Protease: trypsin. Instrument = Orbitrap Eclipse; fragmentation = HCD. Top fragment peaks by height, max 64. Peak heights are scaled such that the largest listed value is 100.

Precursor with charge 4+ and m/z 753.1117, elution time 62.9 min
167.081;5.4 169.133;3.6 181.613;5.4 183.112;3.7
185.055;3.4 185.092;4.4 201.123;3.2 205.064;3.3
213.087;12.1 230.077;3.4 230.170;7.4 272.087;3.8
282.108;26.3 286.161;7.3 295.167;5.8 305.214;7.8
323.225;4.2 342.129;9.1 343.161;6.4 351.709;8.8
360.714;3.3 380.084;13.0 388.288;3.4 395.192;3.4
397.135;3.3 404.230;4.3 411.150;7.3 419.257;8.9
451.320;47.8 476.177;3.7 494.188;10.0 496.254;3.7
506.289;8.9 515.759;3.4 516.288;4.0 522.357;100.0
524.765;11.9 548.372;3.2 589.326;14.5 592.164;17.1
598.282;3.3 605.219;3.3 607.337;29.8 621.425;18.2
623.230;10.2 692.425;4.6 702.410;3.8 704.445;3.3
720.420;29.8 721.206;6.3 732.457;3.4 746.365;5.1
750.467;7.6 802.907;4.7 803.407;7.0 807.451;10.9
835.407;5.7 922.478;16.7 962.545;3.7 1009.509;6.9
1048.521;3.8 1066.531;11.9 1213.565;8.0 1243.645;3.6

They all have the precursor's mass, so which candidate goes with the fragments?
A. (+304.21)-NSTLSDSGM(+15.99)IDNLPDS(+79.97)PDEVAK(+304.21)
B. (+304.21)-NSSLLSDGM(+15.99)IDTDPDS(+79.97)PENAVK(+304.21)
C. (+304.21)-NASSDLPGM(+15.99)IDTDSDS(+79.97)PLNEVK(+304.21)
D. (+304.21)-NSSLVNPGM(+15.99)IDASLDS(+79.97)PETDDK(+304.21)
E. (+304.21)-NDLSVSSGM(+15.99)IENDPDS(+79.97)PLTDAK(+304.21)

Answer: A ((+304.21)-NSTLSDSGM(+15.99)IDNLPDS(+79.97)PDEVAK(+304.21)). Count of matched b and y ions: 14 for A, 4 for B, 2 for C, 3 for D and 3 for E.

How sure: very strong, 99%
Assignments: 183.11 internal LS-H2O, 185.09 internal PD-CO, 201.12 internal LS, 205.06 internal GM(+15.99), 213.09 internal PD, 230.08 internal DN, 305.21 cleaved tag, 342.13 internal PDE, 343.16 internal IDN, 380.08 internal PDS(+79.97), 419.26 b(1), 451.32 y(1), 506.29 b(2), 516.29 y(7)-H3PO4(2+), 522.36 y(2), 589.33 b(3)-H2O, 592.16 internal PDS(+79.97)PD, 607.34 b(3), 621.43 y(3), 692.43 a(4), 702.41 b(4)-H2O, 720.42 b(4), 721.21 internal PDS(+79.97)PDE, 732.46 y(4)-H2O, 750.47 y(4), 807.45 b(5), 922.48 b(6), 962.55 y(6), 1009.51 b(7), 1048.52 b(8)-H2O, 1066.53 b(8), 1213.57 b(9), 1243.65 y(9)-H3PO4